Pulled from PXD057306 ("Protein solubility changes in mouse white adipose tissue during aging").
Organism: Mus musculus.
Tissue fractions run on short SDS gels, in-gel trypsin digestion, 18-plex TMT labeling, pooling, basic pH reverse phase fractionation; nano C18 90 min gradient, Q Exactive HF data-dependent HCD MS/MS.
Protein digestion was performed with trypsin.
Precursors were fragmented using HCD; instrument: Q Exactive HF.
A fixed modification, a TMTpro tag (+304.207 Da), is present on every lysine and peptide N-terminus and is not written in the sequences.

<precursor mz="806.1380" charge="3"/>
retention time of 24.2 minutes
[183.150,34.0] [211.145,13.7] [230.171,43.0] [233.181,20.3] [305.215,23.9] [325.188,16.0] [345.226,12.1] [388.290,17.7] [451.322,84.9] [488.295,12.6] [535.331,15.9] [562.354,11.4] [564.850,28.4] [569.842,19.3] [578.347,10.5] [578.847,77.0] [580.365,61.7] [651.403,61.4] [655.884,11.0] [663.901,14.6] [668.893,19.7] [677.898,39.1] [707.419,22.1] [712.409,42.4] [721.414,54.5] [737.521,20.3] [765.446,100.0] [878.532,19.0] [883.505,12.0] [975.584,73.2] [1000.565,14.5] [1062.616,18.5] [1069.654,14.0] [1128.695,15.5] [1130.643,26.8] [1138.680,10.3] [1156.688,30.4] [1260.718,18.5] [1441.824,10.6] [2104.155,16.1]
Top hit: KSSTGSPTSPINAEK (99%)
Modified residues: only the fixed ones | Molecular formula: C86[13C]21H181N21[15N]6O34 | Mass error: +5.4 ppm | Matched intensity: 80% | Precursor neutral mass: 2415.392 Da | Order not fixed by the main ion series: S2-G5, P7-T8
Peak assignments: 451.322 y1, 580.365 y2, 651.403 y3, 765.446 y4, 878.532 y5, 975.584 y6, 488.295 y6++, 1062.616 y7, 1260.718 y9, 737.521 b1, 1069.654 b5, 535.331 b5++, 1156.688 b6, 578.847 b6++, 677.898 b8++, 1441.824 b9, 721.414 b9++, 883.505 b12++, 562.354 y2-H2O, 1138.680 b6-H2O, 569.842 b6-H2O++, 668.893 b8-H2O++, 712.409 b9-H2O++, 1128.695 a6, 183.150 PI-CO internal, 211.145 PI internal, 325.188 PIN internal, 305.215 tag ion